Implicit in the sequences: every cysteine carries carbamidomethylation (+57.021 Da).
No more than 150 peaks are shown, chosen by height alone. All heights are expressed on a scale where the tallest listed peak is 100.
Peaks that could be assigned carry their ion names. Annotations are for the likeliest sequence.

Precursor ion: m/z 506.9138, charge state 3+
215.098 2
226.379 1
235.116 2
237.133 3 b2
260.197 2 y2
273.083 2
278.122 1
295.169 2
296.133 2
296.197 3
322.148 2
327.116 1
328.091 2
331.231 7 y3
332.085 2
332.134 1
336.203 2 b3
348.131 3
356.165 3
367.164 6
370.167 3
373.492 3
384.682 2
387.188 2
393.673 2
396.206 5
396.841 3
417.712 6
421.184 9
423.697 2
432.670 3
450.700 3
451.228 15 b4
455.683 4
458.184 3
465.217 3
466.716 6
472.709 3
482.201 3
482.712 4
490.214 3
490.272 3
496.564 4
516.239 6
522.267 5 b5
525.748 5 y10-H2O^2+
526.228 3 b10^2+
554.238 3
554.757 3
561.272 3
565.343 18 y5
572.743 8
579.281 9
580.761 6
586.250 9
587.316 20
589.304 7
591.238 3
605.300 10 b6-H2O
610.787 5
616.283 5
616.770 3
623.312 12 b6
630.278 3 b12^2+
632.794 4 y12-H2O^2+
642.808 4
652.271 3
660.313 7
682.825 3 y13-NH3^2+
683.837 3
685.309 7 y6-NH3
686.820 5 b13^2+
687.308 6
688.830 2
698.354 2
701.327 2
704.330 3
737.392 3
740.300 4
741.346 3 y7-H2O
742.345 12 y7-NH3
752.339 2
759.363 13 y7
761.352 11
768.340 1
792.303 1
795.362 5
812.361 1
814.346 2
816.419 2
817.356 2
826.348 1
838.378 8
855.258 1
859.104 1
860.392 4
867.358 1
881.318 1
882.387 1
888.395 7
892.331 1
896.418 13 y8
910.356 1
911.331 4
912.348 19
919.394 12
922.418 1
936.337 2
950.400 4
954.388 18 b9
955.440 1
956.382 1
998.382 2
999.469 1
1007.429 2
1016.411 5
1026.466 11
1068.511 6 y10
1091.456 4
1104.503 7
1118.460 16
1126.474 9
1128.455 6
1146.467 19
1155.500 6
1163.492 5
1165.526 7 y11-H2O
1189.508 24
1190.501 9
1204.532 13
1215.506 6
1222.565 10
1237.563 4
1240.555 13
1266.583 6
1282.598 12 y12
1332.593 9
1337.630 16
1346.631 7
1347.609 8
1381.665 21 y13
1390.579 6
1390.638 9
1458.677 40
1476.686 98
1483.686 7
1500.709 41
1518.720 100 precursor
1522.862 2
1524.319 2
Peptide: HVVDATHGDPHALK with a sodium ion in place of a proton (+21.982 Da); the site is not settled
Reliability: probable, 90%
Source protein: Glutamyl endopeptidase (sspA, P0C1U8)
Species: Staphylococcus aureus

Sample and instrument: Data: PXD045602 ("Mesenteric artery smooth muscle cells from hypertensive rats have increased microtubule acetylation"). Sample origin: Rattus norvegicus. Digestion enzyme: trypsin. Spectra were acquired on timsTOF Pro. Fragment peaks have been charge-reduced to 1+ wherever their charge could be determined.